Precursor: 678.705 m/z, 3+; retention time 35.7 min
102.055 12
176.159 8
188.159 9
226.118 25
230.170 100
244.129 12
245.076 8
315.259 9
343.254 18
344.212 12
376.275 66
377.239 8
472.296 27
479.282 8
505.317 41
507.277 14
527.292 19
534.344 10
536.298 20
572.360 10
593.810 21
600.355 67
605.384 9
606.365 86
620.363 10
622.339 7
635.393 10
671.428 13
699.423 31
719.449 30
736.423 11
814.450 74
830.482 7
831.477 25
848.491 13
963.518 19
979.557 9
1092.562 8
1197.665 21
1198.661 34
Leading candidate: IEQVDK[TMT6plex]EDEITEK[TMT6plex] - very strong
Modifications: a TMT 6/10/11-plex tag on K6 and a TMT 6/10/11-plex tag on K13 | Formula: C82[13C]8H150N18[15N]2O32 | Calculated monoisotopic mass: 2033.0934 Da | Bond coverage: 7 of 12 | Protein match: Nucleolar protein 58 (NOP58, Q9Y2X3) | Taxon: Homo sapiens
Ions assigned: imm(E) 102.055; cleaved tag 230.170; y1 376.275; y2 505.317; b7-18^2 527.292; b7^2 536.298; internal-VDK[TMT6plex] 572.360; b8^2 593.810; y3 606.365; y4 719.449; y5-18 830.482; y5 848.491; y6 963.518; y7 1092.562

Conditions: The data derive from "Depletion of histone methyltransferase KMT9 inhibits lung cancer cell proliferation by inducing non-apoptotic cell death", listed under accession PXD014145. Source organism: Homo sapiens. The sample: strain: A549; material: cells; time: 3 days after transfection; medium: DMEM with 10% fetal calf serum; mixed conditions: siControl and siKMT9alpha knock-down, 4 replicates each. Protease used: trypsin. Fragmentation by HCD; spectra measured on Q Exactive.